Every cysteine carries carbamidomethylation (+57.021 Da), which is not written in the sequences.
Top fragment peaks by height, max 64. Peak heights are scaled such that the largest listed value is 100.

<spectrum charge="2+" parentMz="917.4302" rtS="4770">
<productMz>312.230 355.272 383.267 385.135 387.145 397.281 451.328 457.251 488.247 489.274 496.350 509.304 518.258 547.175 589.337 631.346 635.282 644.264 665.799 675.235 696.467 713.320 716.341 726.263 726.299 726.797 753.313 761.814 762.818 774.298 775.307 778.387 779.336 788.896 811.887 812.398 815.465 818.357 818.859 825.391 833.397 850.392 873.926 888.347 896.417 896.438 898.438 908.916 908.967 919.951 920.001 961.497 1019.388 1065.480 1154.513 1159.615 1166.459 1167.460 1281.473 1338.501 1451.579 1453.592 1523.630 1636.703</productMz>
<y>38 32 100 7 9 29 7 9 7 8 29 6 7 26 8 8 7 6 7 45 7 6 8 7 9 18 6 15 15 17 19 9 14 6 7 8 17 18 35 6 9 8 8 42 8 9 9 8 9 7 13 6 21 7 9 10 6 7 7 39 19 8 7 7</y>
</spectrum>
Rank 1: VVLAIGDFMNVQCHAC
Confidence: high
Modified residues: only the fixed ones
Formula: C78H124N22O23S3
Calculated monoisotopic mass: 1832.8372 Da
Explained intensity: 63%
Cleavages seen: 12 of 15
Observed mass: 1832.846 Da
Stretches of unproven order: H14-C16
Labelled peaks:
383.267  b(4)
675.235  y(5)
888.347  y(7)
1338.501  y(11)
312.230  b(3)
818.859  y(14)^2+ M+1
355.272  a(4)
397.281  int(VLAI)
496.350  b(5)
547.175  y(4)
1019.388  y(8)
1451.579  y(12)
818.357  y(14)^2+
774.298  y(6)
815.465  b(8)
761.814  y(13)^2+
1159.615  b(11)
726.299  y(12)^2+
387.145  y(3)
908.916  precursor-NH3^2+
1281.473  y(10)
1167.460  y(9) M+1
1166.459  y(9)
753.313  y(13)-NH3^2+

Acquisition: Sample: Adineta vaga. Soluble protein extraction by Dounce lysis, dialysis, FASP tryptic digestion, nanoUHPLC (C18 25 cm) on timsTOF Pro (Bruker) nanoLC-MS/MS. The sample: material: whole animal soluble protein extract. The peptides result from digestion with trypsin. Instrument for these spectra: timsTOF Pro.